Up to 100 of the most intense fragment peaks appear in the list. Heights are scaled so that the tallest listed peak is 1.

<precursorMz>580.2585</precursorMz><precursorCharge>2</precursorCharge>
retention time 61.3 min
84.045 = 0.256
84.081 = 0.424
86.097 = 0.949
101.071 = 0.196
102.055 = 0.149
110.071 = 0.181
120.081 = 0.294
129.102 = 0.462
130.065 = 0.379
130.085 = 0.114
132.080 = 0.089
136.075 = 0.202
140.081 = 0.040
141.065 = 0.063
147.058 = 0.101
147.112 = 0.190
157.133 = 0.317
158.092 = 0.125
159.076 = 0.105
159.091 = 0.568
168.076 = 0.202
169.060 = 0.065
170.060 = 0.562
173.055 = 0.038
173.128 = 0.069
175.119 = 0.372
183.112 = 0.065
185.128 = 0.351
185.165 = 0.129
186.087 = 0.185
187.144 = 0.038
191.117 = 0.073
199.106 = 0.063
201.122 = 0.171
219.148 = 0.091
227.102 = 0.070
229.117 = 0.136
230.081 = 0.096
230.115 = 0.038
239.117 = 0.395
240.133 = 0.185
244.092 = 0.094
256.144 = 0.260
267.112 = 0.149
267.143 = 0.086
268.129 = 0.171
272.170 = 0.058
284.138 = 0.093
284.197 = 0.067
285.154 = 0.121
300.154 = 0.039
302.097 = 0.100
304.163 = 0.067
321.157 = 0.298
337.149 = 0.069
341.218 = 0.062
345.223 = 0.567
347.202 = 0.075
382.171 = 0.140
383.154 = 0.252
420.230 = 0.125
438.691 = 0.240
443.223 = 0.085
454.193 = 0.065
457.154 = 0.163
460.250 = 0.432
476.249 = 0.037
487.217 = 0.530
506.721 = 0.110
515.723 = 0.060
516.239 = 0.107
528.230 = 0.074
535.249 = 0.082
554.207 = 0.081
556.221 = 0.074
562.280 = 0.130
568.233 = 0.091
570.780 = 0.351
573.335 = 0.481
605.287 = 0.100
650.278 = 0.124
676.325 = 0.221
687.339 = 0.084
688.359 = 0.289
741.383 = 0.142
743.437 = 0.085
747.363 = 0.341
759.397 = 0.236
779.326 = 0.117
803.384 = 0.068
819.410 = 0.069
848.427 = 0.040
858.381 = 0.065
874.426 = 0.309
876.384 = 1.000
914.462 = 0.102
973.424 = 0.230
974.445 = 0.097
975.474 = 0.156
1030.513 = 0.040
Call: WPPEDDVC[Propionamide]K
Estimated probability: 0.90
Precursor error: +0.8 ppm
Share of listed intensity explained: 31%
Backbone bonds with an ion: 8 of 8
Neutral mass: 1158.502 Da
Order not shown by the fragments: none
Annotated peaks: 147.112 y1 | 321.157 y2 | 420.230 y3 | 535.249 y4 | 268.129 y4^2 | 650.278 y5 | 779.326 y6 | 876.384 y7 | 438.691 y7^2 | 973.424 y8 | 487.217 y8^2 | 284.138 b2 | 129.102 y1-H2O | 130.085 y1-NH3 | 256.144 a2 | 457.154 internal PEDD | 554.207 internal PPEDD | 556.221 internal PEDDV | 84.045 E-H2O immonium | 84.081 K-NH3 immonium | 102.055 E immonium | 159.091 W immonium

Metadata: The analysed material came from Mus musculus. Recorded for this sample: strain: Pkd1 flox/flox; Pax8rtTA; TetOCre; material: primary kidney cell culture; extract: anti-Anks3 immunoprecipitate, 75 kDa gel band. The proteins underwent trypsin digestion. Acquisition instrument: Q Exactive Plus.